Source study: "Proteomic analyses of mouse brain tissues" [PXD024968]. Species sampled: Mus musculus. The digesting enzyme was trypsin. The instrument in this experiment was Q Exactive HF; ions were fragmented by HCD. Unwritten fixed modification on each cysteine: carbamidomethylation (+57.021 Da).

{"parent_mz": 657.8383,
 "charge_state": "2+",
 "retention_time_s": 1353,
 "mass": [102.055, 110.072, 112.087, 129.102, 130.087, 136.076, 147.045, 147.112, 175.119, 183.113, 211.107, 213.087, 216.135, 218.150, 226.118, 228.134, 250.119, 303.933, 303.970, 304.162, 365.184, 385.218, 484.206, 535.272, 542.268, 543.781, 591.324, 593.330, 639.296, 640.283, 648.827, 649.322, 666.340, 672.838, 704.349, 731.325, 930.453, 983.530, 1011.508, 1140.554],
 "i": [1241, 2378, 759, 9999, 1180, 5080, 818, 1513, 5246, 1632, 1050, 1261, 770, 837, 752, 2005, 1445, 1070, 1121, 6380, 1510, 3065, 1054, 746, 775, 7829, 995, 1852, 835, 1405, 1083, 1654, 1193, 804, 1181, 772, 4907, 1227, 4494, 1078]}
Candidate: IDRPEAISEER
Certainty: 0.99
Mods: none
Monoisotopic mass: 1313.6575 Da
Backbone bonds with an ion: 4 of 10
Organism: Mus musculus
Observed mass: 1313.662 Da
Order taken from the database: I1-D2, P4-E9
Peak identities:
175.119: y1
304.162: y2
930.453: y8
543.781: y9(2+)
385.218: b3
1011.508: b9
1140.554: b10
535.272: y9-17(2+)
211.107: b2-18
648.827: parent-18(2+)
649.322: parent-17(2+)
102.055: immonium E
112.087: immonium R-17